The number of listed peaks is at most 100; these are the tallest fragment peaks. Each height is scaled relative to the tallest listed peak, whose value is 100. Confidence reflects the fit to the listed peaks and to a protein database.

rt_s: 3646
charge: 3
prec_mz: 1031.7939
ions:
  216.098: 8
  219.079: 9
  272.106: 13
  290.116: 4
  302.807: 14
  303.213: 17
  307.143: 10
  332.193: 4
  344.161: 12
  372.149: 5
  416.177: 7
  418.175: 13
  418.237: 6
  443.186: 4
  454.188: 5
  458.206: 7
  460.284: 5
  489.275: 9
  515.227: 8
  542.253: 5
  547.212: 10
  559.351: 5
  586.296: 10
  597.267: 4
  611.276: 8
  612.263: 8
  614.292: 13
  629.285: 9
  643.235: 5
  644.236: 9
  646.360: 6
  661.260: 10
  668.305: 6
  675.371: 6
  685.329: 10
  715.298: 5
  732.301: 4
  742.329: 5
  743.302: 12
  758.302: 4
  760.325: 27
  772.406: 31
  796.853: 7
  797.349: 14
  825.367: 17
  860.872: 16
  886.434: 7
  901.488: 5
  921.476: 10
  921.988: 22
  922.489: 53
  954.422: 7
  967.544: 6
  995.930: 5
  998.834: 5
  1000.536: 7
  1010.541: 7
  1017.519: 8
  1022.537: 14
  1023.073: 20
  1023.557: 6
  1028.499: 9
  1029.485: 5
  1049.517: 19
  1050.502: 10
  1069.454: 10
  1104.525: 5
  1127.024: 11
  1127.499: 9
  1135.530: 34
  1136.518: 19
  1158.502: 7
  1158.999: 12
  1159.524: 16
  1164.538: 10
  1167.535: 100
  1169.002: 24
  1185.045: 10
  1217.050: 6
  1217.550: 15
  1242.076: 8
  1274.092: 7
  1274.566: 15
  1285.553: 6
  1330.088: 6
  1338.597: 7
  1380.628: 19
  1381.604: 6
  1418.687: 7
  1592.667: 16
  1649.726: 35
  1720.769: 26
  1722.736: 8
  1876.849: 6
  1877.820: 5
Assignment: MSAQENVPVM(ox)NGVAGPDSEDYNPWADRK - confident, 99%
Theoretical neutral mass: 3092.3604 Da | Precursor mass error: -0.2 ppm | Backbone bonds with an ion: 21 of 27 | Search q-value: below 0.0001 | Source protein: BAR/IMD domain-containing adapter protein 2 (Baiap2, Q8BKX1) | Taxon: Mus musculus | Observed mass: 3092.360 Da | Order taken from the database: M1-S2, P8-V9, P16-D17, S18-E19, Y21-N22, R27-K28
Peaks accounted for: 1167.535: y21++ | 1649.726: y14 | 1135.530: y21-CH4SO++ | 772.406: y6 | 760.325: b7 | 1720.769: y15 | 1380.628: y11 | 1049.517: y8 | 303.213: y2 | 825.367: y14++ | 1592.667: y13 | 860.872: y15++ | 1217.550: b11 | 1274.566: b12 | 272.106: b3-H2O | 614.292: int(PVM(ox)NGV) | 418.175: b4 | 1158.999: y21-NH3++ | 743.302: b7-NH3 | 344.161: int(PVM(ox)) | 1069.454: y19++ | 1164.538: y9 | 547.212: b5 | 661.260: b6 | 219.079: b2 | 489.275: y4 | 644.236: b6-NH3 | 1242.076: y23-CH4SO++ | 515.227: int(PVM(ox)NG) | 458.206: int(PVM(ox)N) | 1274.092: y23++ | 796.853: y13++ | 1338.597: y24++ | 416.177: int(SAQE) | 1158.502: y21-H2O++ | 418.237: y3 | 1330.088: y24-NH3++ | 1217.050: y22++ | 675.371: y5 | 1876.849: y17 | 742.329: b7-H2O | 372.149: int(QEN) | 995.930: y18++ | 290.116: b3 | 443.186: int(AQEN)

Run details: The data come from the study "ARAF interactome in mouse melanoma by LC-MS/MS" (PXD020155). Material from Mus musculus was analysed. Sample conditions: strain: NRAS-mutated mouse melanoma cells; material: cultured melanoma cells; medium: HAM F-12 with 10% fetal bovine serum; extract: anti-ARAF immunoprecipitation, on-bead tryptic digest. Digest: trypsin. Fragmentation: HCD; instrument: Q Exactive HF-X.